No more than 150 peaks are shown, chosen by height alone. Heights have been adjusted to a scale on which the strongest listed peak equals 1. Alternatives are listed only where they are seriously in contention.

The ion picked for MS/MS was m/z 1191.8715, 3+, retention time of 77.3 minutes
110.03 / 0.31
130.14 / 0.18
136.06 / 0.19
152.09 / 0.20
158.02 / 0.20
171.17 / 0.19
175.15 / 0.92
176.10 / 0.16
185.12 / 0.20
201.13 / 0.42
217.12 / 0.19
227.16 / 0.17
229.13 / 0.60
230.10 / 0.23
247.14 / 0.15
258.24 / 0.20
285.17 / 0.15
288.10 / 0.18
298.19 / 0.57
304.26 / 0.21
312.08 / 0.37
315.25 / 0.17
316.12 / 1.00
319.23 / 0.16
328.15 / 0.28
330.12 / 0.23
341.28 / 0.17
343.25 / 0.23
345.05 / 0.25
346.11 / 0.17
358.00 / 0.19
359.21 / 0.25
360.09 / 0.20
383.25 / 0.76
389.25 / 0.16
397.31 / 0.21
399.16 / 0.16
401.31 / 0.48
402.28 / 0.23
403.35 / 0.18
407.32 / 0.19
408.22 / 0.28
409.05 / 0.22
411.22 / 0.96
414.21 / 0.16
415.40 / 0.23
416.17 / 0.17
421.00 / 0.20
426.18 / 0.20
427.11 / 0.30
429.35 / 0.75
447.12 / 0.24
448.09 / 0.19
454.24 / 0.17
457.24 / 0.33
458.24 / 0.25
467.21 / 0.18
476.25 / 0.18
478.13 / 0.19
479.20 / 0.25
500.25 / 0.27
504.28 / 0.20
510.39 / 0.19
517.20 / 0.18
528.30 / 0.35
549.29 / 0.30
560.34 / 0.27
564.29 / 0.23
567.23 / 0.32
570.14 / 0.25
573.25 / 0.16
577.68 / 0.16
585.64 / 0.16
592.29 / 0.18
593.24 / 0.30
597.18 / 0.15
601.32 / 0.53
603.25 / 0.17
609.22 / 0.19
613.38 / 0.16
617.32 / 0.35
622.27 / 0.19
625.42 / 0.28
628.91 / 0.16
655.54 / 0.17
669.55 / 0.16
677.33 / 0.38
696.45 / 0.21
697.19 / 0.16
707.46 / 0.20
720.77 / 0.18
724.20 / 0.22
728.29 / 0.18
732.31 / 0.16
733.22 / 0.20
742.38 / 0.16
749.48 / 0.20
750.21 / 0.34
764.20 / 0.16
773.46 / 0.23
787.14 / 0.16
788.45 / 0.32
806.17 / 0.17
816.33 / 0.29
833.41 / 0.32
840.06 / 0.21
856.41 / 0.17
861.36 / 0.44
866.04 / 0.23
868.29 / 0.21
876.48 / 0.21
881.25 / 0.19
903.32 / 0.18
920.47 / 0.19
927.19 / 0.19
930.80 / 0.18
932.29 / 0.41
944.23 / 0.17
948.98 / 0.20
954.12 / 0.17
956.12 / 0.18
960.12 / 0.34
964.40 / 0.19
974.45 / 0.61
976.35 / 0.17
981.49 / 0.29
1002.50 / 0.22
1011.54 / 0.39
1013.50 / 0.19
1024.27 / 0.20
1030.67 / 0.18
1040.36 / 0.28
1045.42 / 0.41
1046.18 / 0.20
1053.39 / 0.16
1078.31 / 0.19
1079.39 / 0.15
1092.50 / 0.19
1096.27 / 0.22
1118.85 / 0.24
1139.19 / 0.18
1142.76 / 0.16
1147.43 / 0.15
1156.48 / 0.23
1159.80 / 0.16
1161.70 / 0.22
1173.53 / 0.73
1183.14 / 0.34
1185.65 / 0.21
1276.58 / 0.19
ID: VESLVPAHC(+57.02)EEGSIDHFFENGDALNEQM(+15.99)VQR - secure, 99%
PTMs: carbamidomethylation on C9 and oxidation on M28
Mass error: -0.3 ppm
Explained intensity: 22%
Bonds covered: 15 of 30
Observed mass: 3572.593 Da
Peak labels: immonium H at 110.03, y1+ at 175.15, a2+ at 201.13, b2+ at 229.13, y2-H2O+ at 285.17, b3+ at 316.12, y3+ at 402.28, b4-H2O+ at 411.22, b4+ at 429.35, b5+ at 528.30, y4+ at 549.29, b6+ at 625.42, y5+ at 677.33, b7+ at 696.45, b8+ at 833.41, y22+++ at 861.36, y7+ at 920.47, y24+++ at 960.12, b19++ at 1092.50, y11+ at 1276.58

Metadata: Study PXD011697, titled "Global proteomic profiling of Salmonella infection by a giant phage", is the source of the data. Material from Salmonella phage SPN3US was analysed. Protein digestion was performed with trypsin. Instrument of acquisition: Orbitrap Fusion Lumos. MS2 resolution: low (0.5 m/z tolerance).